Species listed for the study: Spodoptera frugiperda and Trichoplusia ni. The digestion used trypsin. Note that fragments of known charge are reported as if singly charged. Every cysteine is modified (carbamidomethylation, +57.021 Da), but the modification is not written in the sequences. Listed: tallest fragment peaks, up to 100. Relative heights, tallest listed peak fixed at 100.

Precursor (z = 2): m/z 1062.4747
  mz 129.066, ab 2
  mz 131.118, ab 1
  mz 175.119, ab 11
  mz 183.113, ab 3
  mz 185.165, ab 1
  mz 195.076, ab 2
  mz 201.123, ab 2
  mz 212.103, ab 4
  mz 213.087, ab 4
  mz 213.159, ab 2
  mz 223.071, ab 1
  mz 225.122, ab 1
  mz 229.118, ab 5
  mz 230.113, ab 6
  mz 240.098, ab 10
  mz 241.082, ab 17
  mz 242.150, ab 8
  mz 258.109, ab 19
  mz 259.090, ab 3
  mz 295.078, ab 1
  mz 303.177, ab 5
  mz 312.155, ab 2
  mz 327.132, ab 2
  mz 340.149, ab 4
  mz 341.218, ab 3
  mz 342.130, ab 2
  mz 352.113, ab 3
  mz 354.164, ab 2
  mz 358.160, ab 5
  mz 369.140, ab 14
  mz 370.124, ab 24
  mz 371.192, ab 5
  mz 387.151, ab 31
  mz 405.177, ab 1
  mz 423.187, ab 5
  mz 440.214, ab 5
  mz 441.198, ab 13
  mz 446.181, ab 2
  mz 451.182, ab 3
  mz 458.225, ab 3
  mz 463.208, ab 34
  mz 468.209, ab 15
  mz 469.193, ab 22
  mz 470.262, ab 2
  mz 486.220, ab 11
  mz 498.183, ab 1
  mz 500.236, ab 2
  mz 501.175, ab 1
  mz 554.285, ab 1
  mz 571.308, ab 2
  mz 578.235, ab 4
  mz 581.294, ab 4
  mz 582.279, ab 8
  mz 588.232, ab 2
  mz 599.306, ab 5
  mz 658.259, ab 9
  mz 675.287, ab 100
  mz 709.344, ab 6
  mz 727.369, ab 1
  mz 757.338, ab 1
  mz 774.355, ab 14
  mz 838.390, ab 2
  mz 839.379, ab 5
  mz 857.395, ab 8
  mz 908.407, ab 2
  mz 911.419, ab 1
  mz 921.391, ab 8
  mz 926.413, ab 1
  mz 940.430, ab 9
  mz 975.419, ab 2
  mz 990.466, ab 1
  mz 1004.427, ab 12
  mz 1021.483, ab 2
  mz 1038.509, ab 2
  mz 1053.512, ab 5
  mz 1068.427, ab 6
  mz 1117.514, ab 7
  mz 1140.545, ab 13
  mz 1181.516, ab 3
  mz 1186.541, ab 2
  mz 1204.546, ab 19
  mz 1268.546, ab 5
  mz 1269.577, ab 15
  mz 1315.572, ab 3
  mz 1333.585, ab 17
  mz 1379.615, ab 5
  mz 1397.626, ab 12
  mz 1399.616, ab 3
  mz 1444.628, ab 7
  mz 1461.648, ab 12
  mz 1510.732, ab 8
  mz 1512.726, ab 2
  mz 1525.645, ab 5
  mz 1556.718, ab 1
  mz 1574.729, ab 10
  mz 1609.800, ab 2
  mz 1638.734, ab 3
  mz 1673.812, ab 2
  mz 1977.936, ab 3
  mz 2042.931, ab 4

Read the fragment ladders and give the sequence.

Precursor at m/z 1062.4747 and 2+, hence neutral mass 2122.935 Da.

y ladder as read from the C-terminus, with water plus a proton (19.018) as the base:
y1 175.119: +156.101 = R
y2 303.177: +128.058 = Q
y3 463.208: +160.031 = C(+57.02)
y4 578.235: +115.027 = D
y5 675.287: +97.052 = P
y6 774.355: +99.068 = V
y7 921.391: +147.036 = M(+15.99)
y8 1068.427: +147.036 = M(+15.99)
y9 1181.516: +113.089 = L/I
y10 1268.546: +87.030 = S
y12 1525.645: +257.099 = possibly A + W, or C(+57.02) + P, or E + Q (order not shown)
y13 1638.734: +113.089 = L/I
Between the last y ion and the whole peptide (MH+): 485.21 = a gap, not read here

b series, read from the N-terminus, beginning at a proton (1.007):
b2 258.109: +257.102 = possibly A + W, or C(+57.02) + P, or E + Q (order not shown)
b3 387.151: +129.042 = E
b4 486.220: +99.069 = V
b5 599.306: +113.086 = L/I
b6 727.369: +128.063 = Q

From b 727.369, y 1268.546 and the neutral mass: 129.03 = E

That gives [gap 257.102]EVLQESLM[Oxidation]M[Oxidation]VPDCQR; these steps do not settle the rest. L is written for L/I.

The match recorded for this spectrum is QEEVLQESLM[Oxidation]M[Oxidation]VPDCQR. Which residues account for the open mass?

QE accounts for the 257.102 gap (calc. 257.101).
The peptide's calculated mass is 2122.933 Da.

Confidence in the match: 99%
Matched peaks: 175.119 -> y1; 303.177 -> y2; 463.208 -> y3; 578.235 -> y4; 675.287 -> y5; 774.355 -> y6; 921.391 -> y7; 1068.427 -> y8; 1181.516 -> y9; 1268.546 -> y10; 1525.645 -> y12; 1638.734 -> y13; 258.109 -> b2; 387.151 -> b3; 486.220 -> b4; 599.306 -> b5; 727.369 -> b6; 446.181 -> y3-NH3; 658.259 -> y5-NH3; 857.395 -> y7-CH4SO; 1004.427 -> y8-CH4SO; 1117.514 -> y9-CH4SO; 1204.546 -> y10-CH4SO; 1333.585 -> y11-CH4SO; 1461.648 -> y12-CH4SO; 1574.729 -> y13-CH4SO; 1673.812 -> y14-CH4SO; 240.098 -> b2-H2O; 241.082 -> b2-NH3; 369.140 -> b3-H2O; 370.124 -> b3-NH3; 468.209 -> b4-H2O; 469.193 -> b4-NH3; 581.294 -> b5-H2O; 582.279 -> b5-NH3; 838.390 -> b7-H2O; 839.379 -> b7-NH3; 926.413 -> b8-NH3; 1038.509 -> b9-H2O; 230.113 -> a2; 458.225 -> a4; 571.308 -> a5; 183.113 -> internal SL-H2O; 185.165 -> internal VL-CO; 201.123 -> internal SL; 213.087 -> internal PD; 213.159 -> internal VL; 229.118 -> internal EV; 242.150 -> internal LQ; 259.090 -> internal EE; 295.078 -> internal M[Oxidation]M[Oxidation]; 312.155 -> internal VPD; 340.149 -> internal EEV-H2O; 341.218 -> internal VLQ; 358.160 -> internal EEV; 371.192 -> internal LQE; 470.262 -> internal EVLQ; 501.175 -> internal PDCQ